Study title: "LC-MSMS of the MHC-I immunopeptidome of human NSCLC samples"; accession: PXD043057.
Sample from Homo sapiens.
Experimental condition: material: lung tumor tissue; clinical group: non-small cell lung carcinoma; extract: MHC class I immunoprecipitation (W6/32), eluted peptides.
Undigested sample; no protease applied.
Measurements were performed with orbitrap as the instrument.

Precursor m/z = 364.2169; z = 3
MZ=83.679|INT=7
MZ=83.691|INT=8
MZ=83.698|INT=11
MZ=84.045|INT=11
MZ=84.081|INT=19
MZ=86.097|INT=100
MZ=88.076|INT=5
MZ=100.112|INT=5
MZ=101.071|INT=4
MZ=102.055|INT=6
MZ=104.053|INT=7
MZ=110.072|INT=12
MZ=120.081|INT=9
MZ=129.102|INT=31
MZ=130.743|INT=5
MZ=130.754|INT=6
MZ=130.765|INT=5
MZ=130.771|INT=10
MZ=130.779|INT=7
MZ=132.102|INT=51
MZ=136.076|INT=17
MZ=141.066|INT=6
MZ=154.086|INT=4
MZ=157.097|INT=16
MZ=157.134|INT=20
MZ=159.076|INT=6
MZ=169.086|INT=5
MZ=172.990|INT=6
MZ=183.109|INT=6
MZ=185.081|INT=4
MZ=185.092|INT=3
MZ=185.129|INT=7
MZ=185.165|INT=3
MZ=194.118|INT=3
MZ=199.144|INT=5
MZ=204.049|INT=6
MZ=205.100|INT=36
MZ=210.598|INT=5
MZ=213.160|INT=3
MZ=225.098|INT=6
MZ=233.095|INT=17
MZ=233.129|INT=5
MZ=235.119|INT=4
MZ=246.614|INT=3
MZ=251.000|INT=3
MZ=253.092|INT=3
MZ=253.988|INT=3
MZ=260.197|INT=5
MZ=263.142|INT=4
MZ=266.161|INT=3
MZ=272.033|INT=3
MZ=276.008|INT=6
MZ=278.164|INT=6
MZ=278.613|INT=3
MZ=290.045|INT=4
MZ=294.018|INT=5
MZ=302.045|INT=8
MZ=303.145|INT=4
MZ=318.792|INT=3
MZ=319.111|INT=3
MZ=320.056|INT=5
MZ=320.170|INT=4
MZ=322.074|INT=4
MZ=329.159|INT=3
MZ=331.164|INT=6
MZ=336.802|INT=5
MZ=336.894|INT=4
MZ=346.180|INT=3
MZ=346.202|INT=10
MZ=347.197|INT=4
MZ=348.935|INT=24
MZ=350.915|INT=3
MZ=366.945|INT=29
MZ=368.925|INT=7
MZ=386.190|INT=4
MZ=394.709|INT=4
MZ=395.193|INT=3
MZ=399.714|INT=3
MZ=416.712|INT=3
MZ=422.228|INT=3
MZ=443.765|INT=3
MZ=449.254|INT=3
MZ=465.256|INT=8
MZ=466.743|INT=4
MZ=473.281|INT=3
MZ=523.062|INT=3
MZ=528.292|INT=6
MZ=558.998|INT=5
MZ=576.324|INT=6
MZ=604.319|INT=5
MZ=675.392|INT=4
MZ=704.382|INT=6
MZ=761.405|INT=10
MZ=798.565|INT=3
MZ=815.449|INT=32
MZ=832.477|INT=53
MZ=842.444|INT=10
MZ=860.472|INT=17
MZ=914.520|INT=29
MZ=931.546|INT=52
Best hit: YRQKQGVVL
P(correct): 0.99
Chemical formula: C49H83N15O13; Bonds covered: 6 of 8; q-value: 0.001; From protein: Interferon-induced, double-stranded RNA-activated protein kinase (EIF2AK2, P19525); Location: 17-25; Taxon: Homo sapiens
Labelled peaks:
Q-NH3 immonium: 84.045
K-NH3 immonium: 84.081
L/I immonium: 86.097
Q immonium: 101.071
y1: 132.102
Y immonium: 136.076
y2-H2O: 213.160
b2-NH3: 303.145
b2: 320.170
b7-NH3^2+: 422.228
b4: 576.324
b5: 704.382
b6: 761.405
a7: 832.477
b7: 860.472